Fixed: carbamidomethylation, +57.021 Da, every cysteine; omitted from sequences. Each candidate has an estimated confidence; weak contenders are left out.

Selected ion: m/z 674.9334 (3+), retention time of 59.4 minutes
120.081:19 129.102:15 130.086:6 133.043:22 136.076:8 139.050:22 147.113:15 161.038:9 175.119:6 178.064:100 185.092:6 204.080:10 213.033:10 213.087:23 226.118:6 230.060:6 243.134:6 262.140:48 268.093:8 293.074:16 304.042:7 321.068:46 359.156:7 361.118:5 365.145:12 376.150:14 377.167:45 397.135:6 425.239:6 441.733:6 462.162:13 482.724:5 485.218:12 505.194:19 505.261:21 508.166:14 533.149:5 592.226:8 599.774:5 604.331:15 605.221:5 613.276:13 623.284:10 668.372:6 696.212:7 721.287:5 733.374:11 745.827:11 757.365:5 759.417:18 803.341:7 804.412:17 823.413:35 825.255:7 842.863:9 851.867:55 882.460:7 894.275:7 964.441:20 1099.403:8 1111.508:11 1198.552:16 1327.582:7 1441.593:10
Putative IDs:
- CCPDYESFCAEVKDN[Deamidated]K	confident
Calculated monoisotopic mass: 2021.7805 Da
Cleavages seen: 14 of 15
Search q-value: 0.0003
Protein match: Isoform C of Proteoglycan 4 (PRG4, Q92954-3)
Protein positions: 96-111
Precursor neutral mass: 2021.778 Da
Order taken from the database: none
Peaks accounted for: y1 +K at 147.113, y2 +N[Deamidated] at 262.140, y3 +D at 377.167, y4 +K at 505.261, y5 +V at 604.331, y6 +E at 733.374, y7 +A at 804.412, y8 +C at 964.441, y8 2+ at 482.724, y9 +F at 1111.508, y10 2+ +S at 599.774, y11 +E at 1327.582, y12 2+ +Y at 745.827, y13 2+ +D at 803.341, y14 2+ +P at 851.867, b2 +CC at 321.068, b4 +PD at 533.149, b5 +Y at 696.212, b6 +E at 825.255, y1-H2O at 129.102, y1-NH3 at 130.086, y3-H2O at 359.156, y14-H2O 2+ at 842.863, b7-H2O at 894.275, a1 at 133.043, a2 at 293.074, int PD-CO at 185.092, int PD at 213.087, int CAE at 361.118, int PDY at 376.150, int PDYE at 505.194, int PDYES at 592.226, immonium F at 120.081, immonium Y at 136.076

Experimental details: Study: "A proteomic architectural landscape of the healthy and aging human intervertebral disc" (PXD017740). Taxon: Homo sapiens. Pulverised disc tissue extracted with 4M GuHCl, ethanol precipitated, reduced/alkylated, trypsin/LysC digested, high-pH reversed-phase fractionated into 4 fractions; nanoLC C18 50 cm, Orbitrap Fusion Lumos, positive DDA, HCD, label-free MaxQuant LFQ. Digestion protease: trypsin. Instrument and fragmentation method: Orbitrap Fusion Lumos, HCD.